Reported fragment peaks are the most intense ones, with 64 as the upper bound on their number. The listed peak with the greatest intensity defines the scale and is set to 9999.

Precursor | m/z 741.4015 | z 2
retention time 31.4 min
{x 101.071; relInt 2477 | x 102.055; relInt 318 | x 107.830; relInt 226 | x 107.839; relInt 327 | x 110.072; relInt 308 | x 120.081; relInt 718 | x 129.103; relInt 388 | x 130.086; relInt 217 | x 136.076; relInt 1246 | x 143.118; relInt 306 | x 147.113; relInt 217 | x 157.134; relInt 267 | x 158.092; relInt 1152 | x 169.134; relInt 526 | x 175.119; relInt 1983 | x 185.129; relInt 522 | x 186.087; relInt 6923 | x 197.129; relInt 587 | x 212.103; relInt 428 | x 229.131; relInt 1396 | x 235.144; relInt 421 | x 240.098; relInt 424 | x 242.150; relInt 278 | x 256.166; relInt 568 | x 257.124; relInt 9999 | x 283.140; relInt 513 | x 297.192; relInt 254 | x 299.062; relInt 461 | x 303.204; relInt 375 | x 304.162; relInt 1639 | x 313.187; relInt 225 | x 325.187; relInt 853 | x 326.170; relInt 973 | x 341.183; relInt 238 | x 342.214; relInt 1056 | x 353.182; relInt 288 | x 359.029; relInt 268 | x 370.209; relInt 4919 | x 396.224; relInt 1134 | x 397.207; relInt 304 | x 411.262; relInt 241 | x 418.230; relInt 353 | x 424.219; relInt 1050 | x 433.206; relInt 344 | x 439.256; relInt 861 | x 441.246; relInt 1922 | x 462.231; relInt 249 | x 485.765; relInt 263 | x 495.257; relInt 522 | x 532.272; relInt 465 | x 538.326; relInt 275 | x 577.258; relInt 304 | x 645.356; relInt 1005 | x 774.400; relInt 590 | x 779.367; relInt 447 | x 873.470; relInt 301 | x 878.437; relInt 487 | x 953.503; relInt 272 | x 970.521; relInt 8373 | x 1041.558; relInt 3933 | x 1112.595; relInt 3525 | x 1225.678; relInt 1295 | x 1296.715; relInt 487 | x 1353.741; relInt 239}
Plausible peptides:
- (+57.02)-AGALAAPVEIVEER: leaning, 80%
Precursor neutral mass: 1480.788 Da
Labelled peaks:
y1	175.119
y2	304.162
y3	433.206
y4	532.272
y5	645.356
y6	774.400
y7	873.470
y8	970.521
y8(2+)	485.765
y9	1041.558
y10	1112.595
y11	1225.678
y12	1296.715
y13	1353.741
b2	186.087
b3	257.124
b4	370.209
b5	441.246
y8-NH3	953.503
a1	101.071
a2	158.092
a3	229.131
a4	342.214
int AL-CO	157.134
int PV-CO	169.134
int AL	185.129
int PV	197.129
int GAL	242.150
int ALA	256.166
int GALA	313.187
int PVE	326.170
int APVE	397.207
int PVEI	439.256
int PVEIV	538.326
imm. E	102.055

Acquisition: The sample was prepared from Methylomonas sp. Experimental condition: strain: DH-1; material: cells; medium: nitrate mineral salts medium with 20% methane. Digestion protease: trypsin. Instrument: Q Exactive Plus; fragmentation: HCD.